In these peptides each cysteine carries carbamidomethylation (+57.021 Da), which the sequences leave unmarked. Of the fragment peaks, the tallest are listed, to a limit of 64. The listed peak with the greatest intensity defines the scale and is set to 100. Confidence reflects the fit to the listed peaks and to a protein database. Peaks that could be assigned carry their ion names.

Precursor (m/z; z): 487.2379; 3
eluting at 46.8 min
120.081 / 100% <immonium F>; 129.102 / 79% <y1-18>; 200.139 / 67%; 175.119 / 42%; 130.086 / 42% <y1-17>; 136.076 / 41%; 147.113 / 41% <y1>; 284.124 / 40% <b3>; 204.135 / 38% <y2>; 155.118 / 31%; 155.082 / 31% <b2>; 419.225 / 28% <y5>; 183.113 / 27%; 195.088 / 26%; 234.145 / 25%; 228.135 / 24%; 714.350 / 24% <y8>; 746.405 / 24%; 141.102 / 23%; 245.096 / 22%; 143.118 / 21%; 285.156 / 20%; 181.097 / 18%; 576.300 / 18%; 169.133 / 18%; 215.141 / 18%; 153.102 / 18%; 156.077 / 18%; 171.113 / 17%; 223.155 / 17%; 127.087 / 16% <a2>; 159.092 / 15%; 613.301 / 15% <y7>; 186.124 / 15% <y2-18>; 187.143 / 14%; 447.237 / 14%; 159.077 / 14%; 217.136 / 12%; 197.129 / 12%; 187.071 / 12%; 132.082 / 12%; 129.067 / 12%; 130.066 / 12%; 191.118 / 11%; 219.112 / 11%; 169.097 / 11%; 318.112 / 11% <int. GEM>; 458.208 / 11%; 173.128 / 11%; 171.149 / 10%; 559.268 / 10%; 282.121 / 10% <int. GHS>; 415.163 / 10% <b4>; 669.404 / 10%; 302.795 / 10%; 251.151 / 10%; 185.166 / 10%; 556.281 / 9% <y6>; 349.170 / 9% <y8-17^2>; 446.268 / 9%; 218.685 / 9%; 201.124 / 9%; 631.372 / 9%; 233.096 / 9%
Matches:
1. PGEMAFLTGHSGAGK [99%]
Modified residues: none
Theoretical neutral mass: 1458.6925 Da
Precursor error: -0.5 ppm
Explained intensity: 39%
Bonds covered: 9 of 14
Organism: Proteus mirabilis
Measured neutral mass: 1458.692 Da
Stretches of unproven order: P1-G2, A5-L7, S11-A13

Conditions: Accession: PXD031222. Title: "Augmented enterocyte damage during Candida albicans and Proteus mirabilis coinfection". Organisms in this study: Candida albicans and Proteus mirabilis HI4320. Recorded for this sample: strain: HI4320; medium: KBM cell culture medium; treatment: none (unconditioned medium); time: 5 h. Protein digestion was performed with trypsin. The instrument in this experiment was Q Exactive HF.